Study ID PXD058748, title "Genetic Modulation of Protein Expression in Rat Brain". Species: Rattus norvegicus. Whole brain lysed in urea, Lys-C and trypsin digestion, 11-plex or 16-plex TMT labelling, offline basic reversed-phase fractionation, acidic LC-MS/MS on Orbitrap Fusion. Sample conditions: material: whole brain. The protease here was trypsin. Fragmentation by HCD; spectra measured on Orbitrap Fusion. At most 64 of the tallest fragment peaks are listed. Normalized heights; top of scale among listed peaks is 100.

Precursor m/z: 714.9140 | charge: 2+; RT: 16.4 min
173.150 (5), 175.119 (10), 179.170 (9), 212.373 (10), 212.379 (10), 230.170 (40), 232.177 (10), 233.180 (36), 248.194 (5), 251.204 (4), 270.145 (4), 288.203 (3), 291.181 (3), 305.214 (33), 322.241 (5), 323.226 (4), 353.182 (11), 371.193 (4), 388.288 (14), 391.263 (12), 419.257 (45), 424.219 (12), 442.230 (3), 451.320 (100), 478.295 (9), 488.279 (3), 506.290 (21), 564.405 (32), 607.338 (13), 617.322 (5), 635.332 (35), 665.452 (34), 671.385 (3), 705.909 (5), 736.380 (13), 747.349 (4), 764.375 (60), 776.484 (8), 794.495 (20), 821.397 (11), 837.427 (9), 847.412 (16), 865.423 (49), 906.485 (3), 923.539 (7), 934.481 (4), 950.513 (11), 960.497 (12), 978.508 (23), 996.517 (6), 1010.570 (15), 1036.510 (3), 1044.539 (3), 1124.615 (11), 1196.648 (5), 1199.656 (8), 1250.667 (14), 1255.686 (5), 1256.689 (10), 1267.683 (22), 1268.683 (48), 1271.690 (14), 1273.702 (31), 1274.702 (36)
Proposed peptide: [TMTpro]-NSEETLK[TMTpro] (prob. 99%)
Formula: C49[13C]14H107N11[15N]4O21; Calculated monoisotopic mass: 1427.8117 Da; Mass error: +1.2 ppm; Bond coverage: 6 of 6; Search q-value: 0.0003; Protein's organism: Rattus norvegicus; Observed mass: 1427.813 Da; Stretches of unproven order: none
Annotation: 305.21 cleaved tag, 391.26 a1, 419.26 b1, 451.32 y1, 478.30 a2, 488.28 b2-H2O, 506.29 b2, 564.41 y2, 607.34 a3, 617.32 b3-H2O, 635.33 b3, 665.45 y3, 705.91 precursor-H2O 2+, 736.38 a4, 747.35 b4-NH3, 764.38 b4, 776.48 y4-H2O, 794.50 y4, 837.43 a5, 847.41 b5-H2O, 865.42 b5, 923.54 y5, 950.51 a6, 960.50 b6-H2O, 978.51 b6, 1010.57 y6